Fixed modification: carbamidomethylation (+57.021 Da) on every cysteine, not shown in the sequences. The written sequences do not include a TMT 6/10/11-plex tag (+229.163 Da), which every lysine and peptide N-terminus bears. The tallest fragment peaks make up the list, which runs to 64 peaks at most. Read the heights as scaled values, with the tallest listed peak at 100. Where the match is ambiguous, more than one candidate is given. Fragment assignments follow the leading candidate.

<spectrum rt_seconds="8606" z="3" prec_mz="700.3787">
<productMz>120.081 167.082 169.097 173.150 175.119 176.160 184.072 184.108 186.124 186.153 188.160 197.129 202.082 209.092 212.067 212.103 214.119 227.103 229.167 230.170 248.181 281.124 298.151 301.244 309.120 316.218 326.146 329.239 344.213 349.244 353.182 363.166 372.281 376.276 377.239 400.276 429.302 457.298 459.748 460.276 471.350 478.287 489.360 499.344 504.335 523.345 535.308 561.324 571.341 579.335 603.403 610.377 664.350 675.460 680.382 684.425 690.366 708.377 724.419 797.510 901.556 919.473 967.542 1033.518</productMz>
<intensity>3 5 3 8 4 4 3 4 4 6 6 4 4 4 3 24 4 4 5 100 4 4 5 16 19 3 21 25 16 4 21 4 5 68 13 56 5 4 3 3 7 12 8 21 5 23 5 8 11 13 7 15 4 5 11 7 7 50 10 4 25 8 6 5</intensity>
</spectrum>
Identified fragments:
376.28: y1 +K
523.35: y2 +F
610.38: y3 +S
724.42: y4 +N
967.54: y7 +SGV
377.24: b1 +F
478.29: b2 +T
579.34: b3 +T
708.38: b4 +E
919.47: b6 +PN
1033.52: b7 +N
460.28: b2-H2O
561.32: b3-H2O
690.37: b4-H2O
349.24: a1
680.38: a4
326.15: int. PNN
120.08: Imm-F
230.17: whole tag
First choice: FTTEPNNVSGVNSFK
Chance of being right: 0.99
Close rivals: none close
Mods: only the fixed ones; Monoisotopic mass: 2098.1101 Da; Precursor error: +2.0 ppm; Backbone bonds with an ion: 11 of 14; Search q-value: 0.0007; Observed mass: 2098.114 Da; Order not fixed by the main ion series: P5-N6, S9-V11

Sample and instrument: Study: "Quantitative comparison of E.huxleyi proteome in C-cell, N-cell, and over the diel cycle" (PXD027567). Derived from Emiliania huxleyi. The proteins had been digested by trypsin. Fragmentation: HCD; instrument: Q Exactive HF.